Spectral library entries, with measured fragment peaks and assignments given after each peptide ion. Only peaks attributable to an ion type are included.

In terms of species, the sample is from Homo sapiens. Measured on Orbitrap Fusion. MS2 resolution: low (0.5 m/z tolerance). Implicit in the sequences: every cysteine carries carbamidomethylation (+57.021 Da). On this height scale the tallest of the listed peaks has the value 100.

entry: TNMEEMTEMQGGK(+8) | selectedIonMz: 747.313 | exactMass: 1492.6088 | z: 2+
m/e | I(rel) (%) | Annotation
----- | ----- | -----
137.1 | 56 | y1-H2O
155.1 | 20 | y1
199.1 | 31 | b2-NH3
212.1 | 20 | y2
216.1 | 100 | b2
269.2 | 30 | y3
330.1 | 18 | b3-NH3
380.2 | 26 | y4-NH3 or y7 2+
397.1 | 27 | y4
528.2 | 30 | y5
657.2 | 26 | y6
740.4 | 26 | y7-H2O
758.3 | 32 | y7
889.3 | 35 | y8
1018.4 | 32 | y9
1147.5 | 32 | y10
1148.5 | 20 | y10 M+1
1278.4 | 19 | y11
1279.5 | 20 | y11 M+1
Probability correct: 99%

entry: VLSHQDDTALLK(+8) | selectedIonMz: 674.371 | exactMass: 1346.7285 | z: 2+
m/e | I(rel) (%) | Annotation
----- | ----- | -----
137.1 | 100 | y1-H2O
155.0 | 87 | y1
185.1 | 69 | a2
213.1 | 29 | b2
268.2 | 76 | y2
381.2 | 22 | y3
409.3 | 14 | a4
452.3 | 15 | y4
524.9 | 77 | y9 2+
553.4 | 21 | y5
565.3 | 15 | b5
568.5 | 94 | y10 2+
665.6 | 18 | prec-H2O 2+
668.3 | 29 | y6
783.4 | 29 | y7
795.4 | 22 | b7
878.4 | 14 | b8-H2O
896.4 | 19 | b8
911.4 | 52 | y8
912.4 | 29 | y8 M+1
949.4 | 31 | b9-H2O
967.4 | 65 | b9
968.4 | 38 | b9 M+1
1048.5 | 16 | y9
1080.5 | 39 | b10
1081.5 | 29 | b10 M+1
1135.5 | 41 | y10
1136.5 | 29 | y10 M+1
Probability correct: 99%

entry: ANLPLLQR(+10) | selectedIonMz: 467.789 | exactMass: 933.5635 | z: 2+
m/e | I(rel) (%) | Annotation
----- | ----- | -----
158.0 | 7 | a2
167.0 | 3 | y1-H2O
169.1 | 25 | b2-NH3
185.1 | 17 | y1
186.0 | 61 | b2
282.1 | 3 | b3-NH3
295.2 | 8 | y2-H2O
299.1 | 4 | b3
313.2 | 6 | y2
318.7 | 17 | y5 2+
408.2 | 5 | y3-H2O
426.2 | 16 | y3
427.3 | 3 | y3 M+1
539.3 | 21 | y4
540.3 | 6 | y4 M+1
618.4 | 9 | y5-H2O
636.4 | 100 | y5
637.4 | 30 | y5 M+1
733.4 | 7 | b7-NH3
734.4 | 3 | b7-NH3 M+1
749.4 | 10 | y6
Probability correct: 99%

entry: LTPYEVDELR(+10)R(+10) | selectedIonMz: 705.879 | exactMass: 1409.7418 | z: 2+
m/e | I(rel) (%) | Annotation
----- | ----- | -----
136.1 | 7 | Y immonium
185.1 | 35 | y1
187.1 | 16 | a2
215.1 | 8 | b2
284.1 | 6 | a3
395.2 | 13 | y6-H2O 2+
404.3 | 10 | y6 2+
464.3 | 6 | y3
550.4 | 7 | y8 2+
575.4 | 6 | y4-H2O
593.3 | 18 | y4
598.7 | 100 | y9 2+
604.2 | 11 | b5
649.2 | 14 | y10 2+
690.3 | 7 | y5-H2O
696.6 | 10 | prec-H2O 2+
708.4 | 6 | y5
789.3 | 8 | y6-H2O
807.4 | 5 | y6
918.4 | 13 | y7-H2O
936.5 | 7 | y7
1081.5 | 10 | y8-H2O
1099.5 | 6 | y8
1178.6 | 11 | y9-H2O
1179.6 | 8 | y9-H2O M+1
1196.6 | 12 | y9
1197.5 | 9 | y9 M+1
Probability correct: 99%